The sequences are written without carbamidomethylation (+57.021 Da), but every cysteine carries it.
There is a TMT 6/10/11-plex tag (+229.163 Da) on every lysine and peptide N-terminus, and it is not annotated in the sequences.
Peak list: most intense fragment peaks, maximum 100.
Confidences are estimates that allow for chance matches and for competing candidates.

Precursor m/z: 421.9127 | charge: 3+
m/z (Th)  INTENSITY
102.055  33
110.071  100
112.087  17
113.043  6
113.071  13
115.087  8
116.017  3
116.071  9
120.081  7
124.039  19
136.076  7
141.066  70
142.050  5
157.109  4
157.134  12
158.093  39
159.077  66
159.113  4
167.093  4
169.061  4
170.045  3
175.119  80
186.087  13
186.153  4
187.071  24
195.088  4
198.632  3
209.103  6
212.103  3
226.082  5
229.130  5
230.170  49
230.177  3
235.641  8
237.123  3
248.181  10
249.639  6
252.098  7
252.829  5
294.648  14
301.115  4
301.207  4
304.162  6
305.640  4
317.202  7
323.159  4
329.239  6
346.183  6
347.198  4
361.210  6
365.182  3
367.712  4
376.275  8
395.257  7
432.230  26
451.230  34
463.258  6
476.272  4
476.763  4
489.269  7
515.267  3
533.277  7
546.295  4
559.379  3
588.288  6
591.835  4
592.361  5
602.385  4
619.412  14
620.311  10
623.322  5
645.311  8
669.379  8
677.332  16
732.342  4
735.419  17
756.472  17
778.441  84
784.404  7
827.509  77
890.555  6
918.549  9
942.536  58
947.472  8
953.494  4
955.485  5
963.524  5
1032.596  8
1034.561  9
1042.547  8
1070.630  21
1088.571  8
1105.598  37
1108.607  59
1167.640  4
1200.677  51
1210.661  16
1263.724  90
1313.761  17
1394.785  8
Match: AMKENGR, probability 90%
Backbone bonds with an ion: 5 of 6
Peak labels: 1263.724 is precursor; 175.119 is y1; 230.170 is whole tag; 158.093 is y1-NH3; 102.055 is immonium E; 112.087 is immonium R-NH3; 918.549 is b4; 1032.596 is b5; 395.257 is b3^2; 346.183 is y3; 890.555 is a4; 963.524 is y6; 301.207 is b1; 157.109 is y1-H2O

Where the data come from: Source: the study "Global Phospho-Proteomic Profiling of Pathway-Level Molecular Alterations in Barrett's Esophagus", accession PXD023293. The sample was obtained from Homo sapiens. The sample: material: esophageal biopsy; multiplexed: Barrett's esophagus, paired adjacent normal and non-Barrett's control biopsies. Enzyme used for proteolysis: trypsin. Acquired on Q Exactive HF-X. Note that fragments of known charge are reported as if singly charged.